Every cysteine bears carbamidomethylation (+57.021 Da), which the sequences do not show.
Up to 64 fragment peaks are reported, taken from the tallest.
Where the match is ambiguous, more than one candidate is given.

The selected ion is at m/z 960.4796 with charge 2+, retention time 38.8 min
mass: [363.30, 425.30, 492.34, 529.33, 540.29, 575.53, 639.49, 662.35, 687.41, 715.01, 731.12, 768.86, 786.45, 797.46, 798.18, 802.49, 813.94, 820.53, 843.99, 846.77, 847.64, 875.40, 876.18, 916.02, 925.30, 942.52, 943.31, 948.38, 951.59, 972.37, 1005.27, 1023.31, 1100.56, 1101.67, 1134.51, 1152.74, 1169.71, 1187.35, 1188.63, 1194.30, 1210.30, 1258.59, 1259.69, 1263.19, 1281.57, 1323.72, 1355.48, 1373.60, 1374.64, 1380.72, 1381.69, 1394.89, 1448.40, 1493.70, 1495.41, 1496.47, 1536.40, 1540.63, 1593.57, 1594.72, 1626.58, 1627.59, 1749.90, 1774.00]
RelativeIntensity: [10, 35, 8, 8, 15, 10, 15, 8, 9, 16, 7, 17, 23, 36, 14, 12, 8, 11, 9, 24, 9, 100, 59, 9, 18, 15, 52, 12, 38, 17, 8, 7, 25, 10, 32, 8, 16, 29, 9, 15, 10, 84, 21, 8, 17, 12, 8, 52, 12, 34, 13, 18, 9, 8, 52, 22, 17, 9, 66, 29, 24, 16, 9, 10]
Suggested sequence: LNQAVAEGNGYDLLVMGR (confidence 90%)
PTMs: none
Chemical formula: C82H134N24O27S
Calculated monoisotopic mass: 1918.9571 Da
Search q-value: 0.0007
Matched peaks: {"y3": 363.30, "y5": 575.53, "y12++": 662.35, "y7-NH3": 786.45, "parent-H2O++": 951.59, "y9": 1023.31, "b11-NH3": 1100.56, "b11-NH3 13C": 1101.67, "y12": 1323.72, "y13": 1394.89, "y14": 1493.70, "b15-NH3": 1540.63}

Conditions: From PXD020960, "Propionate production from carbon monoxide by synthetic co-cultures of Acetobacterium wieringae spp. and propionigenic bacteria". Species listed for the study: Acetobacterium wieringae and Anaerotignum neopropionicum DSM 3847. Sample conditions: strain: Acetobacterium wieringae strain JM + Anaerotignum neopropionicum DSM 3847; material: cell pellet; treatment: carbon monoxide with 20 mM acetate; medium: basal medium with 1 mM formate, 0.1 g/L yeast extract, 20 mM acetate, CO/N2/CO2 (50:30:20) headspace; time: day 15; extract: SDS lysate, in-gel trypsin digest; fraction: gel slice 2. Protease for the digest: trypsin. Acquisition: CID on LTQ Orbitrap. Fragment masses are of low resolution, good to about 0.5 m/z.